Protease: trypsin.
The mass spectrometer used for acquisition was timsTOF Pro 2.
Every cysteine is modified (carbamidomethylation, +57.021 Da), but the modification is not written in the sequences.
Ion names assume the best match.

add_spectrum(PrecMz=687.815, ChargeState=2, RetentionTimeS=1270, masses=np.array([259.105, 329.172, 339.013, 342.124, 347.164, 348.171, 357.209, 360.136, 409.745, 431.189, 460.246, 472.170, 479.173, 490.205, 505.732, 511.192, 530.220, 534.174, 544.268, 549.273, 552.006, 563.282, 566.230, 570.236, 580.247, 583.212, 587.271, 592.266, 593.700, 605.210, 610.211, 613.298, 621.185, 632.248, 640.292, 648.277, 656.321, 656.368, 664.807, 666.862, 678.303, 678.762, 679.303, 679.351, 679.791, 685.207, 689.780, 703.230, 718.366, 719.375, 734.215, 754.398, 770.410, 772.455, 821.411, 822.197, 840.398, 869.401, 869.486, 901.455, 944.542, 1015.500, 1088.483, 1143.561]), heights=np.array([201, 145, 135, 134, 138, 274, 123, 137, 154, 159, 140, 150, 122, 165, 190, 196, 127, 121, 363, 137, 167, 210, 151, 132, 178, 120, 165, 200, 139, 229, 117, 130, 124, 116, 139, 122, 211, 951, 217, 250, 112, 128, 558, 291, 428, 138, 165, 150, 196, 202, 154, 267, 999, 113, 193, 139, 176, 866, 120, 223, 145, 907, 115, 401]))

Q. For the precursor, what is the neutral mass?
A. 1373.615 Da [(m/z − 1.00728) × 2].

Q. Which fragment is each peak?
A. y3 = 347.16, y4 = 460.25, y6 = 656.37, y7 = 770.41, y8 = 901.46, y9 = 1015.50, y10 = 1143.56, b3 = 360.14, b5 = 605.21, y10-18^2 = 563.28, b3-18 = 342.12, precursor-17^2 = 679.30, internal-CQNM = 534.17

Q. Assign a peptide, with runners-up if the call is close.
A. ACQNMNPVIDGR (prob. 99%)

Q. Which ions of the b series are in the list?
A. b3 and b5.